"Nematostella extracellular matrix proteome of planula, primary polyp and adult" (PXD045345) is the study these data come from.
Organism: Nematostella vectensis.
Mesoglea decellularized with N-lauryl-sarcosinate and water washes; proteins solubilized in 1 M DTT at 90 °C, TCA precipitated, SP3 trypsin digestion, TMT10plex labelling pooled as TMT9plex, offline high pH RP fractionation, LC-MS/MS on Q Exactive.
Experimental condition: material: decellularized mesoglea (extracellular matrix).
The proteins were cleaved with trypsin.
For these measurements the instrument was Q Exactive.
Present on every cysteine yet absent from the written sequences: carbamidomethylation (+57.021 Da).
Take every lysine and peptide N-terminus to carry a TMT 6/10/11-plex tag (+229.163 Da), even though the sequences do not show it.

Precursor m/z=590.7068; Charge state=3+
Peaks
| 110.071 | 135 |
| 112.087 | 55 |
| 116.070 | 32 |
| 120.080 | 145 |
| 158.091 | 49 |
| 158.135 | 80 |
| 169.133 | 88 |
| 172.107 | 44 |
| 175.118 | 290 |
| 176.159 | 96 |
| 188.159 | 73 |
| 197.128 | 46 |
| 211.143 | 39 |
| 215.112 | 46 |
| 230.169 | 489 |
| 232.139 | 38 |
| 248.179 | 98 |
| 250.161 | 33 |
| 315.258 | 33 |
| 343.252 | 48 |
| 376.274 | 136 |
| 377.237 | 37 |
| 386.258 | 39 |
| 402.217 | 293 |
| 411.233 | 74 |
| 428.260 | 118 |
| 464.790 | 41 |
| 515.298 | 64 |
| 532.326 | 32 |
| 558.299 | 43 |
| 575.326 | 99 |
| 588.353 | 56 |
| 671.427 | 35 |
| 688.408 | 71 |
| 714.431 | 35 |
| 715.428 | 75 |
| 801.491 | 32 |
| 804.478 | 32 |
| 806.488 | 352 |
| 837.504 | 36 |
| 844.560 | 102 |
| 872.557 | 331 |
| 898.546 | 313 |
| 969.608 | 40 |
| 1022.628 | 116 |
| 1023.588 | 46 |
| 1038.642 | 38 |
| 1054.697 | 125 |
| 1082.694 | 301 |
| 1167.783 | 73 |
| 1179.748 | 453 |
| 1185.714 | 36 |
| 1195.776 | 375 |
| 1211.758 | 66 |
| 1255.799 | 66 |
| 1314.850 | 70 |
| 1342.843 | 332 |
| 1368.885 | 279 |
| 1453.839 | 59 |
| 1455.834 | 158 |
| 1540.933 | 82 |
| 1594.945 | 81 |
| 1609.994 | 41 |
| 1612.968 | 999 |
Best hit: GDIKPLIFPVGR
Probability correct: 0.99
Alternative assignments: none found
Monoisotopic mass: 1769.0969 Da; Bond coverage: 9 of 11; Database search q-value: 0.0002; Organism: Nematostella vectensis
Annotated peaks: 175.118 -> y1 | 232.139 -> y2 | 428.260 -> y4 | 575.326 -> y5 | 688.408 -> y6 | 801.491 -> y7 | 898.546 -> y8 | 1255.799 -> y9 | 1368.885 -> y10 | 402.217 -> b2 | 515.298 -> b3 | 872.557 -> b4 | 969.608 -> b5 | 1082.694 -> b6 | 1195.776 -> b7 | 1342.843 -> b8 | 158.091 -> y1-NH3 | 215.112 -> y2-NH3 | 411.233 -> y4-NH3 | 558.299 -> y5-NH3 | 844.560 -> a4 | 1054.697 -> a6 | 1167.783 -> a7 | 1314.850 -> a8 | 169.133 -> internal PV-CO | 197.128 -> internal PV | 211.143 -> internal PL | 112.087 -> imm(R-NH3) | 120.080 -> imm(F) | 230.169 -> cleaved tag